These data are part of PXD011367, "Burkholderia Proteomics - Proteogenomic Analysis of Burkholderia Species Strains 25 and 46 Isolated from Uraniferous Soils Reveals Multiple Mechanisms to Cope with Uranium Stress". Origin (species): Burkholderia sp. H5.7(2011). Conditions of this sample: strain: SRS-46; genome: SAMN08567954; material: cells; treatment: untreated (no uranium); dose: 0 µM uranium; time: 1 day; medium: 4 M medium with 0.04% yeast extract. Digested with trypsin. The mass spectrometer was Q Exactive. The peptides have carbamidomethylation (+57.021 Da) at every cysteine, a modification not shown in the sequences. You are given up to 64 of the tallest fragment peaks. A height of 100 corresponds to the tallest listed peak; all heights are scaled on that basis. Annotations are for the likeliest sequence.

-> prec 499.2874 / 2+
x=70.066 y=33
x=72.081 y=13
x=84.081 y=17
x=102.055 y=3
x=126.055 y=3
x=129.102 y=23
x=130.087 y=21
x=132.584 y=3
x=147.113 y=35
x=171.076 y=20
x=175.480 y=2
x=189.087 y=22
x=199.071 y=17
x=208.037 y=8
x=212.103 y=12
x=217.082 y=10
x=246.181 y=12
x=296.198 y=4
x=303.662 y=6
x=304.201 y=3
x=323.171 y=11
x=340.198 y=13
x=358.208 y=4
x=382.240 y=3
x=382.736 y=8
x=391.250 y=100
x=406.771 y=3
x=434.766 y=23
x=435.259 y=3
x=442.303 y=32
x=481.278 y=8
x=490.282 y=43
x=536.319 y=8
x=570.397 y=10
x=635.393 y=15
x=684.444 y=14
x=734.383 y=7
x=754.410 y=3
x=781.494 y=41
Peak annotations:
147.11 y1
246.18 y2
442.30 y4
570.40 y5
684.44 y6
781.49 y7
391.25 y7^2+
434.77 y8^2+
217.08 b2
129.10 y1-18
130.09 y1-17
382.74 y7-17^2+
199.07 b2-18
734.38 b7-18
102.06 a1
189.09 a2
490.28 precursor-18^2+
212.10 int PN
296.20 int PVV
340.20 int PNK
536.32 int PNKPV
70.07 imm. P
72.08 imm. V
84.08 imm. K-17
Potential peptides:
* ESPNKPVVK (firm)
Monoisotopic mass: 996.5604 Da
Precursor mass error: -0.1 ppm
Cleavages seen: 7 of 8
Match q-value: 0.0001